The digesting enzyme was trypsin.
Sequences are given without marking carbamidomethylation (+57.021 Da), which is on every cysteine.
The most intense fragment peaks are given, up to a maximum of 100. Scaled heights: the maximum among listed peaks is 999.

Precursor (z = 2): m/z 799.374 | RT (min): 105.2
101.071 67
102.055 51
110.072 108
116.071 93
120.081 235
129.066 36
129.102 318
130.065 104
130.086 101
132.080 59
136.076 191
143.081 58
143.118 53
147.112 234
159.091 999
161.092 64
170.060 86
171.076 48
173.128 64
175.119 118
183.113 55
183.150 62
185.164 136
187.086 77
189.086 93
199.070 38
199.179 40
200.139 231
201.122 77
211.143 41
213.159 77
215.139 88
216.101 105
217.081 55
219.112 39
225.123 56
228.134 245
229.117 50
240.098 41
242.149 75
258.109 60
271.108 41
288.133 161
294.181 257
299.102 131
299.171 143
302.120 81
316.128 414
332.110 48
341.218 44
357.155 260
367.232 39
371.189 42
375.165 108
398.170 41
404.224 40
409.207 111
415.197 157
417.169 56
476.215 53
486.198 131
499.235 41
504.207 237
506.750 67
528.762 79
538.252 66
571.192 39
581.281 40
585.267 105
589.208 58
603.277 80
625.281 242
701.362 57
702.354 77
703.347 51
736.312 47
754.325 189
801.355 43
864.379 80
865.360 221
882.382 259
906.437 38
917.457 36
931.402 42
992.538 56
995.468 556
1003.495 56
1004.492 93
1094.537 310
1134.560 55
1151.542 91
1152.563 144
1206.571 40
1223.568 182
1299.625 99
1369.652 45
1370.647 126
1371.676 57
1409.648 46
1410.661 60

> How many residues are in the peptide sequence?
The peptide is 13 residues long.

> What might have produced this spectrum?
* STWEVIQESEDFK: near certain, 99%

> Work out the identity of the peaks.
101.071 immonium Q; 102.055 immonium E; 120.081 immonium F; 129.102 y1-H2O; 130.086 y1-NH3; 147.112 y1; 159.091 immonium W; 161.092 a2; 171.076 b2-H2O; 185.164 int VI-CO; 189.086 b2; 199.070 int ES-H2O; 201.122 int EV-CO; 213.159 int VI; 217.081 int ES; 229.117 int EV; 240.098 int QE-H2O; 242.149 int IQ; 258.109 int QE; 288.133 int TW; 294.181 y2; 316.128 int WE; 332.110 int SED; 341.218 int VIQ; 357.155 b3-H2O; 371.189 int IQE; 375.165 b3; 409.207 y3; 415.197 int WEV; 476.215 a4; 486.198 b4-H2O; 504.207 b4; 538.252 y4; 585.267 b5-H2O; 603.277 b5; 625.281 y5; 736.312 y6-H2O; 754.325 y6; 864.379 y7-H2O; 865.360 y7-NH3; 882.382 y7; 995.468 y8; 1094.537 y9; 1223.568 y10; 1409.648 y11; 1410.661 y11 M+1